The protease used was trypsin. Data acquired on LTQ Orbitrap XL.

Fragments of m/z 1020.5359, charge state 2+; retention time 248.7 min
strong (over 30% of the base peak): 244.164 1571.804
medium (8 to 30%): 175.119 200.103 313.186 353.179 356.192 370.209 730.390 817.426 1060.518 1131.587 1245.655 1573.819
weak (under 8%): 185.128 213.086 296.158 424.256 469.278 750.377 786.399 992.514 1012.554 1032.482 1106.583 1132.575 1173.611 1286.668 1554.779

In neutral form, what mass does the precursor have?
The m/z less the proton mass (1.00728), all multiplied by 2, is 2039.057 Da.

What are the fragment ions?
730.390 [y6], 817.426 [y7], 1060.518 [y9], 1173.611 [y10], 1286.668 [y11], 1571.804 [y14], 786.399 [y14 2+], 200.103 [b2], 313.186 [b3], 370.209 [b4], 469.278 [b5], 1554.779 [y14-NH3], 296.158 [b3-NH3], 353.179 [b4-NH3], 185.128 [int AL]

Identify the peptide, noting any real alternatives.
QALGVPGMLLGWSPLMQNK [90%]

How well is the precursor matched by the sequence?
Calculated m/z 1020.5421 implies an error of -6.1 ppm.

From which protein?
SnoaL-like domain-containing protein (PP_0971, Q88P82), residues 122 to 140.